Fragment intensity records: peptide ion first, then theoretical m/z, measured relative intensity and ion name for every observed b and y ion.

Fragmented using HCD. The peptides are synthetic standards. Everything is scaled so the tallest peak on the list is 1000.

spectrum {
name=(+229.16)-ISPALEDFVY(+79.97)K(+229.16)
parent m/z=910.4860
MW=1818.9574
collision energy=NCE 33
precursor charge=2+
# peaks
343.254=920 (b1), 376.276=380 (y1), 430.286=1000 (b2),
527.339=30 (b3), 598.376=240 (b4), 619.305=320 (y2),
695.846=100 (y9^2), 711.460=220 (b5), 718.374=160 (y3),
739.362=110 (y10^2), 840.503=200 (b6), 865.442=660 (y4),
955.530=570 (b7), 980.469=200 (y5), 1102.598=100 (b8),
1109.512=100 (y6), 1201.667=140 (b9), 1222.596=90 (y7),
1293.633=130 (y8), 1390.686=410 (y9), 1444.696=80 (b10),
1477.718=270 (y10)
}

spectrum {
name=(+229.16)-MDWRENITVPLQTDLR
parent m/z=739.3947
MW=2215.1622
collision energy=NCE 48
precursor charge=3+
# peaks
175.119=520 (y1), 288.203=1000 (y2), 361.211=120 (b1),
403.230=20 (y3), 409.713=20 (b4^2), 474.234=20 (b5^2),
476.238=460 (b2), 504.278=10 (y4), 531.255=90 (b6^2),
587.797=40 (b7^2), 632.336=20 (y5), 638.321=80 (b8^2),
662.317=50 (b3), 687.856=30 (b9^2), 736.382=10 (b10^2),
745.420=20 (y6), 842.473=80 (y7), 941.541=10 (y8),
1042.589=20 (y9)
}

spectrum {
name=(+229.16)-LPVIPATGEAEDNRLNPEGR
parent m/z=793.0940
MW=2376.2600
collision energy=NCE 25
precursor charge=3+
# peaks
175.119=20 (y1), 232.140=200 (y2), 343.254=610 (b1),
458.236=40 (y4), 478.257=460 (y8^2), 535.771=50 (y9^2),
539.375=20 (b3), 572.279=10 (y5), 635.810=120 (y11^2),
652.460=100 (b4), 685.363=10 (y6), 820.549=10 (b6),
863.411=90 (y16^2), 903.502=10 (b15^2), 919.953=20 (y17^2),
955.507=10 (y8), 960.523=80 (b16^2), 969.487=10 (y18^2),
1018.014=1000 (y19^2), 1073.571=240 (b18^2), 1102.081=30 (b19^2),
1107.661=50 (b9), 1307.741=10 (b11), 1422.768=100 (b12)
}

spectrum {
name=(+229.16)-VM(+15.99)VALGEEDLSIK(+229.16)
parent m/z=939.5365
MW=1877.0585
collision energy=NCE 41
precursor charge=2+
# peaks
329.239=870 (b1), 376.276=1000 (y1), 476.274=300 (b2),
489.360=370 (y2), 575.342=140 (b3), 576.392=420 (y3),
646.380=170 (b4), 689.476=490 (y4), 759.464=60 (b5),
804.503=130 (y5), 816.485=20 (b6), 933.545=90 (y6),
945.528=20 (b7), 1062.588=40 (y7), 1074.570=20 (b8),
1119.609=160 (y8), 1189.597=50 (b9), 1232.694=70 (y9),
1302.681=20 (b10), 1303.731=70 (y10), 1402.799=30 (y11)
}

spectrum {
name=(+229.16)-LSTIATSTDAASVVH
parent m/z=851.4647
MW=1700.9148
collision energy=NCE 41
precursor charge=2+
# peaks
156.077=1000 (y1), 255.145=200 (y2), 343.254=140 (b1),
430.286=120 (b2), 441.246=20 (y4), 531.334=320 (b3),
644.418=350 (b4), 715.455=390 (b5), 816.503=170 (b6),
903.535=50 (b7), 1119.609=120 (b9), 1190.647=50 (b10),
1261.684=20 (b11), 1348.716=10 (b12)
}

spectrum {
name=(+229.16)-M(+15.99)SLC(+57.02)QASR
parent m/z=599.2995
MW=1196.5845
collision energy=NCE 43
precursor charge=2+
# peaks
175.119=1000 (y1), 262.151=140 (y2), 333.188=120 (y3),
377.206=50 (b1), 461.247=120 (y4), 464.238=110 (b2),
577.322=180 (b3), 621.277=120 (y5), 734.361=670 (y6),
737.352=80 (b4), 821.393=700 (y7), 865.411=50 (b5)
}

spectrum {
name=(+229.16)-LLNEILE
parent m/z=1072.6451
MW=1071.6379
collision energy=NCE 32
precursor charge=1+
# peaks
343.254=430 (b1), 456.338=350 (b2), 570.381=250 (b3),
699.424=1000 (b4), 812.508=600 (b5), 925.592=290 (b6)
}

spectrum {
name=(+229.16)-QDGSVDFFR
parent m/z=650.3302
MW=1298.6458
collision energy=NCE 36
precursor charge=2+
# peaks
175.119=410 (y1), 322.187=50 (y2), 358.229=200 (b1),
469.256=1000 (y3), 473.256=340 (b2), 530.277=40 (b3),
584.283=20 (y4), 617.309=220 (b4), 683.351=20 (y5),
716.378=110 (b5), 770.383=20 (y6), 827.405=500 (y7),
831.405=1000 (b6), 942.432=190 (y8), 978.473=260 (b7),
1125.541=110 (b8)
}

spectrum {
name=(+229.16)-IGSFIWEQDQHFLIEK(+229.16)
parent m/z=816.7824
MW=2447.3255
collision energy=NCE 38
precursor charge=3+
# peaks
343.254=190 (b1), 376.276=620 (y1), 400.276=80 (b2),
487.308=200 (b3), 505.318=810 (y2), 508.311=150 (y6^2),
618.402=770 (y3), 634.376=540 (b4), 731.486=1000 (y4),
747.460=970 (b5), 785.896=320 (b11^2), 851.444=40 (y11^2),
859.430=170 (b12^2), 878.555=850 (y5), 915.972=80 (b13^2),
933.540=370 (b6), 1015.614=170 (y6), 1062.582=290 (b7),
1190.641=90 (b8), 1258.699=50 (y8), 1305.668=250 (b9),
1433.726=200 (b10)
}